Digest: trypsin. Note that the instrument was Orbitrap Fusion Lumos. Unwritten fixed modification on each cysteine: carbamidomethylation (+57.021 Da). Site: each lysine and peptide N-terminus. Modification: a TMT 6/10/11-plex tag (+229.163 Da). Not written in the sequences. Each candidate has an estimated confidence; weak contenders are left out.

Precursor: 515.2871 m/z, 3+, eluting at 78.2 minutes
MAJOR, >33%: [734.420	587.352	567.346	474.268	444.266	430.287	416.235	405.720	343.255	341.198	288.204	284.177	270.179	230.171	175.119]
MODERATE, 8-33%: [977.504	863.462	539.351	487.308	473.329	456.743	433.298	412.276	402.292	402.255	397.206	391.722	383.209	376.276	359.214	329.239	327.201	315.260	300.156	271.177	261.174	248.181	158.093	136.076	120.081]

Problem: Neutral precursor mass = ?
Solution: Applying (m/z − 1.00728) × 3 yields 1542.839 Da.

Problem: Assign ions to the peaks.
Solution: 175.119 = y1; 288.204 = y2; 474.268 = y4; 587.352 = y5; 734.420 = y6; 863.462 = y7; 977.504 = y8; 343.255 = b1; 430.287 = b2; 567.346 = b3; 284.177 = b3++; 341.198 = b4++; 405.720 = b5++; 158.093 = y1-NH3; 271.177 = y2-NH3; 412.276 = b2-H2O; 397.206 = b5-NH3++; 315.260 = a1; 402.292 = a2; 539.351 = a3; 300.156 = internal IGE; 120.081 = imm(F); 230.171 = cleaved tag

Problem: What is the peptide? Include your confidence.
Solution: LSHNEFIGEIR - confident, 99%

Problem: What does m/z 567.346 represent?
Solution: At m/z 567.346: b3, corresponding to the first 3 residues (LSH), charge 1+.

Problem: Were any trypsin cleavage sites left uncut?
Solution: There are none.

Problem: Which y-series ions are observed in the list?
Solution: y1, y2, y4, y5, y6, y7 and y8.